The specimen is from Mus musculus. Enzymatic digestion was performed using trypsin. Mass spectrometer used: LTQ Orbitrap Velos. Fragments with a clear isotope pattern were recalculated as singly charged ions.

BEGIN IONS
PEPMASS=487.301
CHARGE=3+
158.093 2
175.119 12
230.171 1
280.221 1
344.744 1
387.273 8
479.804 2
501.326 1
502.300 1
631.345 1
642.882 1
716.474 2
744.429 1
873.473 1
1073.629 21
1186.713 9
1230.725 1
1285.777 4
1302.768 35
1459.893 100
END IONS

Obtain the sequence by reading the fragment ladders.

The 3+ precursor at m/z 487.301 corresponds to a neutral mass of 1458.881 Da.

The y series goes from the C-terminus, and its starting value is water plus a proton (19.018):
y1 175.119: +156.101 = R
y3 387.273: +212.154 = possibly L/I + V
y4 502.300: +115.027 = D
y5 631.345: +129.045 = E
y6 744.429: +113.084 = L/I
y7 873.473: +129.044 = E
Step from the last y ion to MH+: 586.42 = K(+229.16) with the terminal +229.16

Take a proton (1.007) as the start and read the b series from the N-terminus:
b2 716.474: +715.467 = possibly E + K(+229.16), after taking off the terminal +229.16
b? 1073.629: +357.155 = residues not identified by this step
b? 1186.713: +113.084 = L/I
b? 1285.777: +99.064 = V
Remaining mass between the last b ion and MH+ - H2O: 156.10 = R

Sequence matched: (+229.16)-K(+229.16)ELEDLVR (theoretical mass 1458.881 Da). Telling L from I takes more than these masses.

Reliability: 99%
Assignments: {"1459.893": "precursor", "1073.629": "b(5)", "175.119": "y(1)", "1186.713": "b(6)", "387.273": "y(3)", "1285.777": "b(7)", "479.804": "b(4)^2", "158.093": "y(1)-NH3", "716.474": "b(2)", "230.171": "whole tag", "502.300": "y(4)", "744.429": "y(6)", "873.473": "y(7)", "631.345": "y(5)"}